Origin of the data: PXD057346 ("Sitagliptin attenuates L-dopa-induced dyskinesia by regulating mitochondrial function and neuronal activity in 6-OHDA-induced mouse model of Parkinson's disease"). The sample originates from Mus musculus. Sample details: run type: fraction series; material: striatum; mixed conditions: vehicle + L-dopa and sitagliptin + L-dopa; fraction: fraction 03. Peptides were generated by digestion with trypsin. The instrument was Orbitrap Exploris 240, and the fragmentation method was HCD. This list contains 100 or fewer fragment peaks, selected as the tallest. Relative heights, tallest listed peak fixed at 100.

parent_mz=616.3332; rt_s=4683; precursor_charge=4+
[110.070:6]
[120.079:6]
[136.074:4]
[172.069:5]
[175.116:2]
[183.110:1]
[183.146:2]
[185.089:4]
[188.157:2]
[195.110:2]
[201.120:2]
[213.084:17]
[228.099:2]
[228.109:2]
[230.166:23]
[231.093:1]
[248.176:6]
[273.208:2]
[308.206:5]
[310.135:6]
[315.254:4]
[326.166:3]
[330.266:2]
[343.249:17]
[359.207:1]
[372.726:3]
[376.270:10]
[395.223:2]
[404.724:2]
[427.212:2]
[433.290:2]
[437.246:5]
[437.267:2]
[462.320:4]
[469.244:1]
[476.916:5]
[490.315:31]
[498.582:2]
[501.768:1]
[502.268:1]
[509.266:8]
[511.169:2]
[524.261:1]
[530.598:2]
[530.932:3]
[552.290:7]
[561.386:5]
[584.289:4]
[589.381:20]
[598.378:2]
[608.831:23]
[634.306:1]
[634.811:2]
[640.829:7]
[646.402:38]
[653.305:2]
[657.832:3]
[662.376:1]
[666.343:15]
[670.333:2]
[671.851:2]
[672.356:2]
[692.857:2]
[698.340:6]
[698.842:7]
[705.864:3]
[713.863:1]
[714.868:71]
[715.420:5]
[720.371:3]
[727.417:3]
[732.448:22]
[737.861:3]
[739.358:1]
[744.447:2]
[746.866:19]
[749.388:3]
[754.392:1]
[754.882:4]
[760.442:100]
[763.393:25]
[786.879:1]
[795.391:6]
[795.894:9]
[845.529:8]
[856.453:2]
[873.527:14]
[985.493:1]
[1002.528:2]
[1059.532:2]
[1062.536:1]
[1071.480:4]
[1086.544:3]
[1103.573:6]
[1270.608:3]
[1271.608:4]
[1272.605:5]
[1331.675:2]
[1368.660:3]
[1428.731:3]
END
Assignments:
376.270	y1 +K[+229.1629]
404.724	y4²⁺ +EM[+15.9949]R
469.244	y5²⁺ +E
584.289	y7²⁺ +TE
640.829	y8²⁺ +I
698.340	y9²⁺ +D
746.866	y10²⁺ +P
795.391	y11²⁺ +P
530.598	y11³⁺
343.249	b1 +[+229.1629]-L
490.315	b2 +F
589.381	b3 +V
646.402	b4 +G
760.442	b5 +N
873.527	b6 +L
662.376	y3-NH3
744.447	y4-CH4SO
372.726	y4-CH4SO²⁺
437.246	y5-CH4SO²⁺
1002.528	y6-CH4SO
1103.573	y7-CH4SO
552.290	y7-CH4SO²⁺
608.831	y8-CH4SO²⁺
1331.675	y9-CH4SO
666.343	y9-CH4SO²⁺
1428.731	y10-CH4SO
714.868	y10-CH4SO²⁺
737.861	y10-H2O²⁺
763.393	y11-CH4SO²⁺
786.879	y11-NH3²⁺
315.254	a1
462.320	a2
561.386	a3
732.448	a5
845.529	a6
172.069	internal GN
185.089	internal PD-CO
195.110	internal PP
213.084	internal PD
231.093	internal TE
310.135	internal PPD
326.166	internal PDI
427.212	internal PDIT
524.261	internal PPDIT
653.305	internal PPDITE
120.079	imm. F
230.166	whole tag
530.932	y11³⁺ 13C
698.842	y9²⁺ 13C
795.894	y11²⁺ 13C
Rank 1: [+229.1629]-LFVGNLPPDITEEEM[+15.9949]RK[+229.1629]
Assignment confidence: 99%
Competing matches: nothing close
Mods: a TMT 6/10/11-plex tag on the N-terminus, oxidation on M15 and a TMT 6/10/11-plex tag on K17
Chemical formula: C104[13C]8H182N24[15N]2O33S
Monoisotopic mass: 2461.3292 Da
Error: -10.4 ppm
Share of listed intensity explained: 81%
Taxon: Mus musculus
Residues whose order the peaks leave open: T11-E12, E14-R16